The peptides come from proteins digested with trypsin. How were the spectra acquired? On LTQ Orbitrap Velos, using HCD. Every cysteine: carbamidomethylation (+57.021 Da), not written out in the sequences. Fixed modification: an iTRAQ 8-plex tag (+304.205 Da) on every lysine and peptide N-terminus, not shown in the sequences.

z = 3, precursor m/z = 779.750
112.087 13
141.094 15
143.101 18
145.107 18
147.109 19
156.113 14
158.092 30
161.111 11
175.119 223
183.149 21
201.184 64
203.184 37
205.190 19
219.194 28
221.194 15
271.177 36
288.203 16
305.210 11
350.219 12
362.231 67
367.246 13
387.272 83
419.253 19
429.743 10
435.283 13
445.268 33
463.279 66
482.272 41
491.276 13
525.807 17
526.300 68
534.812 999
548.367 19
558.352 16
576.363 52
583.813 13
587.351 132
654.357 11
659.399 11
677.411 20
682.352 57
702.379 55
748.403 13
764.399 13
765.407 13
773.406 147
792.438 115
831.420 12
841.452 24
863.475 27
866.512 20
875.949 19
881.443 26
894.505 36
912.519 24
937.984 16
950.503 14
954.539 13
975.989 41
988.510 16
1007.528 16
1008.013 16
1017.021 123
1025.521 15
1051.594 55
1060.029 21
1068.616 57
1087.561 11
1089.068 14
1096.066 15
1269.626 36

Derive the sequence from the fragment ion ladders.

The precursor is at m/z 779.750, its charge is 3+, and its neutral mass is 2336.228 Da.

Reading the y ions from the C-terminus, with water plus a proton (19.018) as the start:
y1 175.119: +156.101 = R
y2 288.203: +113.084 = L/I
y3 387.272: +99.069 = V
y5 587.351: +200.079 = a mass that would fit A + E
y6 702.379: +115.028 = D
y? 1068.616: +366.237 = residues left unassigned
From the final y ion to the whole peptide (MH+): 1268.62 = residues left unassigned

b series, read from the N-terminus, starting from a proton (1.007):
b1 362.231: +361.224 = G with the terminal +304.21
b2 463.279: +101.048 = T
b3 576.363: +113.084 = L/I
b4 677.411: +101.048 = T
b5 792.438: +115.027 = D
b6 863.475: +71.037 = A
b7 950.503: +87.028 = S
b8 1007.528: +57.025 = G
b10 1269.626: +262.098 = a mass that would fit D + F, or M + M

These singly charged ions give only part of the sequence: GTLTDASG[262.098][366.237]D[200.079]VLR. L stands for leucine or isoleucine, which have the same mass.

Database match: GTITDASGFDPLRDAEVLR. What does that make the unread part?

262.098: FD, 262.095 by calculation
366.237: PLR, 366.238 by calculation
200.079: AE, 200.080 by calculation
Whole peptide: calculated 2336.228 Da, measured 2336.228.

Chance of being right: 0.99
Ions assigned:
| m/z | ion |
|---|---|
| 112.087 | imm. R-NH3 |
| 158.092 | y1-NH3+ |
| 175.119 | y1+ |
| 271.177 | y2-NH3+ |
| 288.203 | y2+ |
| 305.210 | intact tag |
| 362.231 | b1+ |
| 367.246 | internal PLR |
| 387.272 | y3+ |
| 429.743 | y7++ |
| 435.283 | a2+ |
| 445.268 | b2-H2O+ |
| 463.279 | b2+ |
| 482.272 | internal DPLR |
| 525.807 | y9-H2O++ |
| 526.300 | y9-NH3++ |
| 534.812 | y9++ |
| 548.367 | a3+ |
| 558.352 | b3-H2O+ |
| 576.363 | b3+ |
| 583.813 | y10-NH3++ |
| 587.351 | y5+ |
| 659.399 | b4-H2O+ |
| 677.411 | b4+ |
| 682.352 | internal PLRDAE |
| 702.379 | y6+ |
| 764.399 | y14-H2O++ |
| 773.406 | y14++ |
| 792.438 | b5+ |
| 841.452 | y7-NH3+ |
| 863.475 | b6+ |
| 875.949 | b14++ |
| 881.443 | y16++ |
| 937.984 | y17++ |
| 950.503 | b7+ |
| 954.539 | y8-NH3+ |
| 975.989 | b16++ |
| 988.510 | y18++ |
| 1007.528 | b8+ |
| 1025.521 | b17++ |
| 1051.594 | y9-NH3+ |
| 1068.616 | y9+ |
| 1269.626 | b10+ |